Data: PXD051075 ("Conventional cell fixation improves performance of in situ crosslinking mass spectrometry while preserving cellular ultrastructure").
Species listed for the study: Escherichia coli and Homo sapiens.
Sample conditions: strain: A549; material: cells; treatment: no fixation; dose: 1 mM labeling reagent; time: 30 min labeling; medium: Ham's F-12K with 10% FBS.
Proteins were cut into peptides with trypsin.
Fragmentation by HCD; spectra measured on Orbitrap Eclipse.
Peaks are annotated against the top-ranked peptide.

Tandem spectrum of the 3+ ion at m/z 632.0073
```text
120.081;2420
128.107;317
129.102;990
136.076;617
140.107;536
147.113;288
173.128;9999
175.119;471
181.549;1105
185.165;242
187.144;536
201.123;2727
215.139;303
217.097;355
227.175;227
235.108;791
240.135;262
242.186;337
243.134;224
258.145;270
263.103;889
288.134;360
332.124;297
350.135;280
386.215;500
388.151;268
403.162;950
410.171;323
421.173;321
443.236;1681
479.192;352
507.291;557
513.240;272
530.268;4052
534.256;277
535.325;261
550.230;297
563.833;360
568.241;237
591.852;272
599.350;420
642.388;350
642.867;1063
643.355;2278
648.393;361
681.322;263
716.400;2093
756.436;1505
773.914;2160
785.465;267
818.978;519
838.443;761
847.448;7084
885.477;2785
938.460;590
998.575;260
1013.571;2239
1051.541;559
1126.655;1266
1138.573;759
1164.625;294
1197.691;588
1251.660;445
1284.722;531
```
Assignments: 175.119 (y1+ +R); 386.215 (y3+ +PN); 443.236 (y4+ +G); 530.268 (y5+ +S); 643.355 (y6+ +L); 756.436 (y7+ +L); 885.477 (y8+ +E); 1013.571 (y9+ +K); 507.291 (y9++); 1126.655 (y10+ +L); 563.833 (y10++); 1197.691 (y11+ +A); 599.350 (y11++); 1284.722 (y12+ +S); 642.867 (y12++); 716.400 (y13++ +F); 773.914 (y14++ +D); 847.448 (y15++ +F); 201.123 (b2+ +SI); 1138.573 (b10+); 1251.660 (b11+ +L); 513.240 (y5-NH3+); 838.443 (y15-H2O++); 173.128 (a2+); 215.139 (int(EL-CO)); 217.097 (int(FS-H2O)); 227.175 (int(LL)); 235.108 (int(FS)); 240.135 (int(KE-H2O)); 242.186 (int(LK)); 243.134 (int(EL)); 258.145 (int(KE)); 263.103 (int(FD)); 332.124 (int(DFS-H2O)); 350.135 (int(DFS)); 410.171 (int(FDF)); 421.173 (int(DFSA)); 120.081 (imm F)
Assignment: SIFDFSALKELLSGPNR
P(correct): 0.99
Close rivals: none found
Modified residues: none
Monoisotopic mass: 1892.9996 Da
Error: +0.2 ppm
Share of listed intensity explained: 83%
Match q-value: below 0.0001
Protein match: Phosphoglucomutase-1 (PGM1, P36871)
Observed mass: 1893.000 Da
Order not fixed by the main ion series: S1-I2, P15-N16